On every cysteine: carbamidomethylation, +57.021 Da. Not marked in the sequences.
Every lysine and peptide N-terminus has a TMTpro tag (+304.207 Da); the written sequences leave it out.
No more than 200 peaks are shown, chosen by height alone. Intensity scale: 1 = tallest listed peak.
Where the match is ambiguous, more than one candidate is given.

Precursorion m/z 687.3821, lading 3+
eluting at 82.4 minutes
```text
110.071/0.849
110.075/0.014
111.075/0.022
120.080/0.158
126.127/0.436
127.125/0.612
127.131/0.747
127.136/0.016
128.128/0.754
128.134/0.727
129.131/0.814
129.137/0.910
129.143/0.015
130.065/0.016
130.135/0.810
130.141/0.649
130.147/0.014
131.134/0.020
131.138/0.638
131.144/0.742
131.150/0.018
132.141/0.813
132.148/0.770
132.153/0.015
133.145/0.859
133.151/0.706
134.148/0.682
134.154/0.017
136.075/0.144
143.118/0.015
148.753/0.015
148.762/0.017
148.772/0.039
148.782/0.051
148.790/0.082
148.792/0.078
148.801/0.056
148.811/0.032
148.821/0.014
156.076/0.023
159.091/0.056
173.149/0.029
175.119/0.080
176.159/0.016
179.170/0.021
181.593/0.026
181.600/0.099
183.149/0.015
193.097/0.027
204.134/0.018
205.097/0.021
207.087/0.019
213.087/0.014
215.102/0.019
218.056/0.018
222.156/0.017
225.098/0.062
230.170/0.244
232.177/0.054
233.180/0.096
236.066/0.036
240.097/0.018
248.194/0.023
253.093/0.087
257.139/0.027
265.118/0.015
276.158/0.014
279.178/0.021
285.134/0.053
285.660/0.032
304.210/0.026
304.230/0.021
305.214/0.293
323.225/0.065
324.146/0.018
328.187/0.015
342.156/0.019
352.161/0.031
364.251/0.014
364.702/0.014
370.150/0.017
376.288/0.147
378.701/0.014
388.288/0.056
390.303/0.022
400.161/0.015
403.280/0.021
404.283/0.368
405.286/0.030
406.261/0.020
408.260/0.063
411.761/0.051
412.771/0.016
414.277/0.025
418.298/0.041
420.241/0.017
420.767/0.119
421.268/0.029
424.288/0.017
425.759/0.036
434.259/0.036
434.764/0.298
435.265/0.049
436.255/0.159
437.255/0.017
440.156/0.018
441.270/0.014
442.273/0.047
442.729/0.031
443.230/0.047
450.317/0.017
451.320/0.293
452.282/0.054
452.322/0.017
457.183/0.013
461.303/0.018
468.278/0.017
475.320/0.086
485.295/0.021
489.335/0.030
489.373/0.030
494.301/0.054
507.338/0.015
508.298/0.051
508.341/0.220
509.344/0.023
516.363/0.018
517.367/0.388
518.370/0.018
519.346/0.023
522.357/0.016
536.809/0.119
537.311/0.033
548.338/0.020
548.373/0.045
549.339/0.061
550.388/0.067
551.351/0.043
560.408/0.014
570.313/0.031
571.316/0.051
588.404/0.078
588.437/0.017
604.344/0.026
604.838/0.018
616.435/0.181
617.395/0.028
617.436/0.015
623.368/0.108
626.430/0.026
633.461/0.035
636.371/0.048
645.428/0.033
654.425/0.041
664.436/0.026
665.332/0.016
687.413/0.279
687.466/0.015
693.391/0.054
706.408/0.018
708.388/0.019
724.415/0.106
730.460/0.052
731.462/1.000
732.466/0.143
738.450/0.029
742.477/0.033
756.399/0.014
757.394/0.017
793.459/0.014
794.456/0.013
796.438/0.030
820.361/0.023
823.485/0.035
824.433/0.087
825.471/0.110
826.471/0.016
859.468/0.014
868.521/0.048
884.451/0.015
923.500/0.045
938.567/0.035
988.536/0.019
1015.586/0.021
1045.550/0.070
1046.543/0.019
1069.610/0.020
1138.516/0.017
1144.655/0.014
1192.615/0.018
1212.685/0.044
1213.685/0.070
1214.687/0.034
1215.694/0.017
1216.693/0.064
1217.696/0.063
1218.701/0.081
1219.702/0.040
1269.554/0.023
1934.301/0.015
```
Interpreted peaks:
mz,ion
451.320,y1 +K
508.341,y2 +G
623.368,y3 +D
724.415,y4 +T
825.471,y5 +T
988.536,y6 +Y
1045.550,y7 +G
1192.615,y8 +F
404.283,b1 +V
517.367,b2 +L
616.435,b3 +V
731.462,b4 +D
868.521,b5 +H
434.764,b5 2+
1015.586,b6 +F
508.298,b6 2+
536.809,b7 2+ +G
706.408,y4-H2O
425.759,b5-H2O 2+
376.288,a1
489.373,a2
588.437,a3
205.097,int(FG)
215.102,int(VD)
225.098,int(DH-CO)
253.093,int(DH)
257.139,int(HF-CO)
265.118,int(YT)
285.134,int(HF)
328.187,int(LVD)
342.156,int(HFG)
352.161,int(VDH)
400.161,int(DHF)
457.183,int(DHFG)
110.071,H immonium
120.080,F immonium
136.075,Y immonium
305.214,whole tag
126.127,reporter ion
127.125,reporter ion
127.131,reporter ion
127.136,reporter ion
128.128,reporter ion
128.134,reporter ion
129.131,reporter ion
129.137,reporter ion
129.143,reporter ion
130.135,reporter ion
130.141,reporter ion
130.147,reporter ion
131.134,reporter ion
131.138,reporter ion
131.144,reporter ion
131.150,reporter ion
132.141,reporter ion
132.148,reporter ion
132.153,reporter ion
133.145,reporter ion
133.151,reporter ion
134.148,reporter ion
134.154,reporter ion
111.075,H immonium iso1
405.286,b1 iso1
435.265,b5 2+ iso1
452.322,y1 iso1
509.344,y2 iso1
518.370,b2 iso1
537.311,b7 2+ iso1
617.436,b3 iso1
732.466,b4 iso1
826.471,y5 iso1
Possible sequences:
- VLVDHFGYTTDGK - high, 99%
Monoisotopic mass: 2059.1235 Da; Precursor error: +0.5 ppm; Intensity explained: 78%; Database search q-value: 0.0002; Protein match: Apolipoprotein B-100 (Apob, E9Q414); Observed mass: 2059.124 Da

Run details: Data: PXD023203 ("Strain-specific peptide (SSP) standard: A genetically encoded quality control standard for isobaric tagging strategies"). The origin of the sample is Mus musculus. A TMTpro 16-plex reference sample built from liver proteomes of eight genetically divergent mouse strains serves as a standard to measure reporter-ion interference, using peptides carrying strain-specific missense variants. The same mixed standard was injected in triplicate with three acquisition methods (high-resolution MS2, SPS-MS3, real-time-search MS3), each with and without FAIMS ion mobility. Conditions of this sample: material: liver; mixed channels: liver from 8 mouse strains (129S1/SvImJ, A/J, C57BL/6J, CAST/EiJ, NOD/ShiLtJ, NZO/HlLtJ, PWK/PhJ, WSB/EiJ). The protease used was trypsin. Instrument used: Orbitrap Eclipse. Fragmentation used: HCD.